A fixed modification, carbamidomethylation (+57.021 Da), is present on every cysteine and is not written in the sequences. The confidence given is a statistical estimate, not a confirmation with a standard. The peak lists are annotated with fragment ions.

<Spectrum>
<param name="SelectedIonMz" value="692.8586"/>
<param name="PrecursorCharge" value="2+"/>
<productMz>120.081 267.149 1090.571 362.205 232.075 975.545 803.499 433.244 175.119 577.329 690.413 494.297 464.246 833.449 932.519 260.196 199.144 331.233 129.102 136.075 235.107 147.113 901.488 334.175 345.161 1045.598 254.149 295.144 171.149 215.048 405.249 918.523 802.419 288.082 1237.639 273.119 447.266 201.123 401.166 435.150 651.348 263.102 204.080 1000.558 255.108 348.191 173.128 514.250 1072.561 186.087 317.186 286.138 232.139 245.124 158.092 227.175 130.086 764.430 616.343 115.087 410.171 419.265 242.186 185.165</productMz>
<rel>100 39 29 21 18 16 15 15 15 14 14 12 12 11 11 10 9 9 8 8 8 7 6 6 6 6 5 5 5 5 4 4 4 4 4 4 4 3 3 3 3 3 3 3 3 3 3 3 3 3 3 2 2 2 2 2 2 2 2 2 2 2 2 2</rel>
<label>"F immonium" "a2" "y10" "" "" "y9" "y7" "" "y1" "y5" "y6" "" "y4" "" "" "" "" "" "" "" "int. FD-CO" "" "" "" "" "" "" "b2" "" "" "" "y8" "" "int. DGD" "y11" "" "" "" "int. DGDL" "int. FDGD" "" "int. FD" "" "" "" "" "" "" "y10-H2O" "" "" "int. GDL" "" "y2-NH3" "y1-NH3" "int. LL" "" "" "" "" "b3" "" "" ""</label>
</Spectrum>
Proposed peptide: FFDGDLLITTSR
Confidence: 99%
PTMs: none
Molecular formula: C63H97N15O20
Monoisotopic mass: 1383.7034 Da
Cleavages seen: 9 of 11
Measured neutral mass: 1383.703 Da
Order not fixed by the main ion series: T9-S11

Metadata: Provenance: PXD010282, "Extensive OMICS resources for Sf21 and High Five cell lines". Species in the dataset: Spodoptera frugiperda and Trichoplusia ni. Experimental condition: strain: Sf21; material: cells; extract: tryptic peptides, high pH reversed-phase prefractionated; method: MaxQuant Andromeda peak list, HCD FTMS. The digesting enzyme was trypsin. Fragments with a clear isotope pattern were recalculated as singly charged ions.